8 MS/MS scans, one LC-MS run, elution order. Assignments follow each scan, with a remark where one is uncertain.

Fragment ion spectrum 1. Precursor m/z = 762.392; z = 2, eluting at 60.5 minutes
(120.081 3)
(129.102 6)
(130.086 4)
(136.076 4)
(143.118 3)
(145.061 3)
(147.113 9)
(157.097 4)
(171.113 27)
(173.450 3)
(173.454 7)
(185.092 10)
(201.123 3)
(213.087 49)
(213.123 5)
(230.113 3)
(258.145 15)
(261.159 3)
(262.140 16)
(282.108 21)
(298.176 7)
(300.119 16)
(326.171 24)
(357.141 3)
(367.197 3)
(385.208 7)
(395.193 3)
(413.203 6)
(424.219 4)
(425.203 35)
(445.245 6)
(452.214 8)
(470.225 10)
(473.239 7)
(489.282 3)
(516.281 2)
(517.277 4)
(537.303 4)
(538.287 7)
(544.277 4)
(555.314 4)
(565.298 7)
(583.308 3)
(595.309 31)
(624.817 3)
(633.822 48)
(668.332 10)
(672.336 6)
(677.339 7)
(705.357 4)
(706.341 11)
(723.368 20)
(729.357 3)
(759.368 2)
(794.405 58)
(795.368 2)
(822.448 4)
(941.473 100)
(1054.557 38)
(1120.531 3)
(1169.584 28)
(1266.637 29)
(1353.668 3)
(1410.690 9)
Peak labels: 147.113 is y1, 262.140 is y2, 425.203 is y3, 538.287 is y4, 595.309 is y5, 723.368 is y6, 794.405 is y7, 941.473 is y8, 1054.557 is y9, 1169.584 is y10, 1266.637 is y11, 633.822 is y11^2, 1353.668 is y12, 677.339 is y12^2, 1410.690 is y13, 171.113 is b2, 258.145 is b3, 470.225 is b5, 583.308 is b6, 129.102 is y1-H2O, 130.086 is y1-NH3, 705.357 is y6-H2O, 706.341 is y6-NH3, 624.817 is y11-H2O^2, 668.332 is y12-H2O^2, 452.214 is b5-H2O, 565.298 is b6-H2O, 143.118 is a2, 555.314 is a6, 145.061 is int GS, 157.097 is int SP-CO, 185.092 is int SP, 213.087 is int PD, 261.159 is int IF, 282.108 is int SPD-H2O, 300.119 is int SPD, 326.171 is int PDI, 357.141 is int GSPD, 413.203 is int SPDI, 473.239 is int PDIF, 544.277 is int PDIFA, 672.336 is int PDIFAQ, 120.081 is immonium F, 136.076 is immonium Y
Candidate peptides:
  LGSPDIFAQGIYDK [0.99]
Monoisotopic mass: 1522.7668 Da
Order not fixed by the main ion series: none

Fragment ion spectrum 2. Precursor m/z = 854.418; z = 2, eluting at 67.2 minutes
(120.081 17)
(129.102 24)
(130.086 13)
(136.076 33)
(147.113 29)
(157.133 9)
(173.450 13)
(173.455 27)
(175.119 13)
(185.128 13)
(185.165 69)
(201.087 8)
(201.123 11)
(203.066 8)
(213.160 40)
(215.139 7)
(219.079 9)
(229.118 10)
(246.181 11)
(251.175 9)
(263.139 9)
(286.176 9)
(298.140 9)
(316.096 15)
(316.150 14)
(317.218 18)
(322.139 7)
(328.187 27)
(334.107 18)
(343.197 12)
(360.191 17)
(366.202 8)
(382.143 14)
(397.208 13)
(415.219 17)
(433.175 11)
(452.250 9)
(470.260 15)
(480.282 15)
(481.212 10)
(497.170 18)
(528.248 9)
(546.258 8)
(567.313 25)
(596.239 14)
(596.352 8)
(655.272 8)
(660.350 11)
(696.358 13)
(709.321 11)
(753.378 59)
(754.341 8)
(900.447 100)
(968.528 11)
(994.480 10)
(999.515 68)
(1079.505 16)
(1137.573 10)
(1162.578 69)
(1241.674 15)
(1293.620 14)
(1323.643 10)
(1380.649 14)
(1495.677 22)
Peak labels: 147.113 is y1, 246.181 is y2, 317.218 is y3, 480.282 is y4, 567.313 is y5, 696.358 is y6, 753.378 is y7, 900.447 is y8, 999.515 is y9, 1162.578 is y10, 1293.620 is y11, 1380.649 is y12, 1495.677 is y13, 213.160 is b2, 328.187 is b3, 415.219 is b4, 546.258 is b5, 709.321 is b6, 129.102 is y1-H2O, 130.086 is y1-NH3, 397.208 is b4-H2O, 528.248 is b5-H2O, 185.165 is a2, 201.123 is int LD-CO, 203.066 is int DS, 219.079 is int SM, 229.118 is int LD, 263.139 is int YV, 298.140 is int LDS-H2O, 316.096 is int DSM-H2O, 316.150 is int LDS, 322.139 is int SYA, 334.107 is int DSM, 382.143 is int SMY, 481.212 is int SMYV, 497.170 is int DSMY, 120.081 is immonium F, 136.076 is immonium Y
Candidate peptides:
  VLDSMYVFGESYAVK [0.99]
Monoisotopic mass: 1706.8226 Da
Order not fixed by the main ion series: V1-L2

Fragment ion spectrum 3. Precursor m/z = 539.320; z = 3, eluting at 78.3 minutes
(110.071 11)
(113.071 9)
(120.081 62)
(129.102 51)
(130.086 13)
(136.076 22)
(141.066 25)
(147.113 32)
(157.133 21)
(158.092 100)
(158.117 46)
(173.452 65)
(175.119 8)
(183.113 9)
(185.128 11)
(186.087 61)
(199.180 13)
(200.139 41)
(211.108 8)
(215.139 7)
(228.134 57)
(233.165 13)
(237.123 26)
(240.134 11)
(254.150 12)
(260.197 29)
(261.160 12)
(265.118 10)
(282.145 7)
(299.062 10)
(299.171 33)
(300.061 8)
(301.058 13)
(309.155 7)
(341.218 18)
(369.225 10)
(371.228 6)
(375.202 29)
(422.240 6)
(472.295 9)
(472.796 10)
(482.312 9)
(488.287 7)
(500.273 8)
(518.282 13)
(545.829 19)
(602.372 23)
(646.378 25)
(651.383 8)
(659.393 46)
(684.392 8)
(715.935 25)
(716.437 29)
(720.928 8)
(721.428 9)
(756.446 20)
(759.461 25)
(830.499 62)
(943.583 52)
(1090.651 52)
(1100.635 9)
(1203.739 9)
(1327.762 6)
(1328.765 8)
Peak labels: 147.113 is y1, 260.197 is y2, 518.282 is y4, 646.378 is y5, 759.461 is y6, 830.499 is y7, 943.583 is y8, 472.295 is y8^2, 1090.651 is y9, 545.829 is y9^2, 1203.739 is y10, 602.372 is y10^2, 659.393 is y11^2, 715.935 is y12^2, 186.087 is b2, 299.171 is b3, 129.102 is y1-H2O, 130.086 is y1-NH3, 371.228 is y3-H2O, 500.273 is y4-H2O, 282.145 is b3-NH3, 158.092 is a2, 157.133 is int AI-CO, 185.128 is int AI, 200.139 is int IN-CO, 228.134 is int IN, 233.165 is int LF-CO, 261.160 is int LF, 341.218 is int INL, 375.202 is int NLF, 488.287 is int INLF, 120.081 is immonium F, 472.796 is y8^2 iso1, 716.437 is y12^2 iso1
Candidate peptides:
  NAINLFLAIKEELK [0.99]
Monoisotopic mass: 1614.9345 Da
Order not fixed by the main ion series: N1-A2

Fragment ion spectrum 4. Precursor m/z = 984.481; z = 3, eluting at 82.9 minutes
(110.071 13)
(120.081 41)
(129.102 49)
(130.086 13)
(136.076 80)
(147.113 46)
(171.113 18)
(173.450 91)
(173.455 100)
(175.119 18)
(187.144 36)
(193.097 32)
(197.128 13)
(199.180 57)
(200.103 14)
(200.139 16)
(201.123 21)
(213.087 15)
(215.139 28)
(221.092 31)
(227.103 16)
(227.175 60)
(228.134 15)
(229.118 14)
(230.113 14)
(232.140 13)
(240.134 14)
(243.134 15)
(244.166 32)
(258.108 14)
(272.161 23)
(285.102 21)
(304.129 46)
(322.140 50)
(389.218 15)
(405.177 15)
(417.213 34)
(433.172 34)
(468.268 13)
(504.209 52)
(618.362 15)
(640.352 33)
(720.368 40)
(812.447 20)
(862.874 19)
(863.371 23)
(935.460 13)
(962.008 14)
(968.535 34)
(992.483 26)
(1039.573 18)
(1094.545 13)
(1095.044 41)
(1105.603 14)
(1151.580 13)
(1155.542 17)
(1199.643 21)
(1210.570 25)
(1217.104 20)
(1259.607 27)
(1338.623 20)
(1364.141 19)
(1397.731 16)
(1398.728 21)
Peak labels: 147.113 is y1, 812.447 is y7, 968.535 is y9, 1039.573 is y10, 1398.728 is y13, 230.113 is b2, 129.102 is y1-H2O, 130.086 is y1-NH3, 213.087 is b2-NH3, 433.172 is b4-NH3, 504.209 is b5-NH3, 228.134 is int AGV, 304.129 is int TGY-H2O, 322.140 is int TGY, 110.071 is immonium H, 136.076 is immonium Y
Candidate peptides:
  QTGYAM(+15.99)LSSGSVQQVMDLAGVAHLC(+57.02)AIK [0.55]

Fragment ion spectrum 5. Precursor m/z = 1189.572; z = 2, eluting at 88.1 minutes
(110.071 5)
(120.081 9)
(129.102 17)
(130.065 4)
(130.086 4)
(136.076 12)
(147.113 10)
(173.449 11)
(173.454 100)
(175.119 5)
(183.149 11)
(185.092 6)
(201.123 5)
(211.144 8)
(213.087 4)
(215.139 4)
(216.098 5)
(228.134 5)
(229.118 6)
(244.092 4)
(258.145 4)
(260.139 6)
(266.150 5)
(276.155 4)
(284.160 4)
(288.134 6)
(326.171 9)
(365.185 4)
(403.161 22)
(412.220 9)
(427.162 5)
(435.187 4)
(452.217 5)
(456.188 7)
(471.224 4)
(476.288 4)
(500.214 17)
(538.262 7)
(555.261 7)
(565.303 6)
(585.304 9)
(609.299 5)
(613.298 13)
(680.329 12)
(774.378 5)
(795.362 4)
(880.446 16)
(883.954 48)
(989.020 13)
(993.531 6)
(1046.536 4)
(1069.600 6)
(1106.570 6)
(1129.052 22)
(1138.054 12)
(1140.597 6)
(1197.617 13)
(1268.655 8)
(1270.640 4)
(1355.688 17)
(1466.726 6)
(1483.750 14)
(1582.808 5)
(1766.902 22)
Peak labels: 147.113 is y1, 555.261 is y4, 538.262 is b5, 609.299 is b6, 795.362 is b8, 129.102 is y1-H2O, 130.086 is y1-NH3, 110.071 is immonium H, 120.081 is immonium F
Candidate peptides:
  VSDVHAADIQSLIDDMIFTC(+57.02)K [0.90]
Monoisotopic mass: 2377.1294 Da
Order not fixed by the main ion series: V1-H5, A7-D8, I9-I17, F18-C20

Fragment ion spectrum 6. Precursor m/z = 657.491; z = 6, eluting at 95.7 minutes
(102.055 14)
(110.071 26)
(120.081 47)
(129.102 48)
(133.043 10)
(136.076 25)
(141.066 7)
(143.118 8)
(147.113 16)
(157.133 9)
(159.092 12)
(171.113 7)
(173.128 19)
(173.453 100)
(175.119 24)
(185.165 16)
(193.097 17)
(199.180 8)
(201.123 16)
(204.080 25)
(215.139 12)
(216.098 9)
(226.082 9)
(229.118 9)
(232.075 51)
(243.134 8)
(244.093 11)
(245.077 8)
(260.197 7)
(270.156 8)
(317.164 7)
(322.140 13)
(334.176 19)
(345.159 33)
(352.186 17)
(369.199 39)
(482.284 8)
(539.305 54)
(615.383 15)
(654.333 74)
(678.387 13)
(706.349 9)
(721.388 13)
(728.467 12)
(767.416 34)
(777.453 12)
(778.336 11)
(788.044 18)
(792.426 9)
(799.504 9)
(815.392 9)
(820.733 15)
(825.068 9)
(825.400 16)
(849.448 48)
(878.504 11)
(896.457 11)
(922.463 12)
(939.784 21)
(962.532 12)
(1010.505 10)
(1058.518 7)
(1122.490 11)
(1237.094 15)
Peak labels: 175.119 is y1, 369.199 is y3, 482.284 is y4, 539.305 is y5, 270.156 is y5^2, 654.333 is y6, 767.416 is y7, 896.457 is y8, 1010.505 is y9, 232.075 is b2, 345.159 is b3, 1122.490 is b10, 820.733 is b22^3, 939.784 is b25^3, 133.043 is a1, 204.080 is a2, 317.164 is a3, 143.118 is int GI-CO, 171.113 is int GI, 201.123 is int DL-CO, 215.139 is int IE-CO, 216.098 is int SQ, 226.082 is int NE-H2O, 229.118 is int DL, 243.134 is int IE, 244.093 is int NE, 245.077 is int DE, 102.055 is immonium E, 110.071 is immonium H, 159.092 is immonium W
Candidate peptides:
  C(+57.02)AIPDHDEALKWMSQALIHSGVIEDLNELDGIGHR [0.90]
Monoisotopic mass: 3938.9044 Da
Order not fixed by the main ion series: C1-A2, P4-L10, K11-V22, I23-D25, G33-H34

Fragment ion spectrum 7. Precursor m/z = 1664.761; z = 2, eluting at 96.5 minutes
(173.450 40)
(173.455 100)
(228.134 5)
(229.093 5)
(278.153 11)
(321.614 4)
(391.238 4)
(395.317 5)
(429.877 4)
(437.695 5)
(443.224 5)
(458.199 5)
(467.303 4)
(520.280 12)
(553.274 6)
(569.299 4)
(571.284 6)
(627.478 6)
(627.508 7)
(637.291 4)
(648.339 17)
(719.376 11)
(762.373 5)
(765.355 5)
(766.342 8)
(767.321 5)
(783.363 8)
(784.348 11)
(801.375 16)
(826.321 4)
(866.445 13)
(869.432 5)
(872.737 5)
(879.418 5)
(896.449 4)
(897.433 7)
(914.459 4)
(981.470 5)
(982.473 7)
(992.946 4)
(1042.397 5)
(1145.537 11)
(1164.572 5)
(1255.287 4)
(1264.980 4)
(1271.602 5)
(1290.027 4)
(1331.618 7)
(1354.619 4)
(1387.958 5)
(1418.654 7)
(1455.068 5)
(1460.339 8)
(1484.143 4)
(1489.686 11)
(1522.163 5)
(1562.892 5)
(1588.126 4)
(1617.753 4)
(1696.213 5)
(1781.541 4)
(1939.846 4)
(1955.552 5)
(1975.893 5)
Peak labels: 278.153 is y2, 391.238 is y3, 520.280 is y4, 648.339 is y5, 719.376 is y6, 866.445 is y7, 981.470 is y8, 228.134 is b2, 443.224 is b4, 571.284 is b5, 801.375 is b7, 914.459 is b8, 1354.619 is b11, 553.274 is b5-H2O, 783.363 is b7-H2O, 784.348 is b7-NH3, 896.449 is b8-H2O, 897.433 is b8-NH3, 458.199 is int NNTQ
Candidate peptides:
  INNTQTEIYNYSNEGVASWYDFAQEIMK [0.90]
Monoisotopic mass: 3327.5030 Da
Order not fixed by the main ion series: I1-N2, N3-T4, T6-E7, Y9-Y11, S12-Y20, M27-K28

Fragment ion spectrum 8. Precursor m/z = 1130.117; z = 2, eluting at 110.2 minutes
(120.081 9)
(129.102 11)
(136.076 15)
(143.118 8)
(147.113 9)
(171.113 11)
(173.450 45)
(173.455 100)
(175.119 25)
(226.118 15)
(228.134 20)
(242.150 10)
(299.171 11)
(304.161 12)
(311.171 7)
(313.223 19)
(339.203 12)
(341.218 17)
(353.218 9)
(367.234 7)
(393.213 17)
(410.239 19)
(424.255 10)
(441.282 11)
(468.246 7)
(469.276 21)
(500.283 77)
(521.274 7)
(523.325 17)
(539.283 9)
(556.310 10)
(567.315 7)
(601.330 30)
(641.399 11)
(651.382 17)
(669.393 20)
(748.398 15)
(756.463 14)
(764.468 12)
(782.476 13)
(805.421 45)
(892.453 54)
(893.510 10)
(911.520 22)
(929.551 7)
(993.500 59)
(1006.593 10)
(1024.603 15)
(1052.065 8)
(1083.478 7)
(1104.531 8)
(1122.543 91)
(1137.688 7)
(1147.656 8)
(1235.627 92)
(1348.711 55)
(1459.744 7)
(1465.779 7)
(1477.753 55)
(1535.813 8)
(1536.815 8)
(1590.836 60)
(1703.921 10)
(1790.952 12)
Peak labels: 175.119 is y1, 304.161 is y2, 500.283 is y4, 601.330 is y5, 748.398 is y6, 805.421 is y7, 892.453 is y8, 993.500 is y9, 1122.543 is y10, 1235.627 is y11, 1348.711 is y12, 1477.753 is y13, 1590.836 is y14, 1703.921 is y15, 1790.952 is y16, 171.113 is b2, 228.134 is b3, 341.218 is b4, 469.276 is b5, 556.310 is b6, 669.393 is b7, 782.476 is b8, 911.520 is b9, 1024.603 is b10, 1137.688 is b11, 1104.531 is y10-H2O, 1459.744 is y13-H2O, 539.283 is b6-NH3, 651.382 is b7-H2O, 764.468 is b8-H2O, 893.510 is b9-H2O, 1006.593 is b10-H2O, 143.118 is a2, 313.223 is a4, 441.282 is a5, 641.399 is a7, 242.150 is int LQ, 299.171 is int GLQ, 120.081 is immonium F
Candidate peptides:
  GLGLQSILELIETSGFTPVER [0.99]
Monoisotopic mass: 2258.2158 Da
Order not fixed by the main ion series: G1-L2, P18-V19

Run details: The study's record names Sulfurospirillum multivorans and Sulfurospirillum cavolei NBRC 109482. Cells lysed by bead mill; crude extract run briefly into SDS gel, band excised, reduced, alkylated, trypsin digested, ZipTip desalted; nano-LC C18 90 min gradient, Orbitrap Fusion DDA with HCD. The sample: material: cells; extract: crude extract, short SDS gel cleanup. Proteins were cut into peptides with trypsin. Fragmentation was carried out by HCD, with Orbitrap Fusion as the instrument.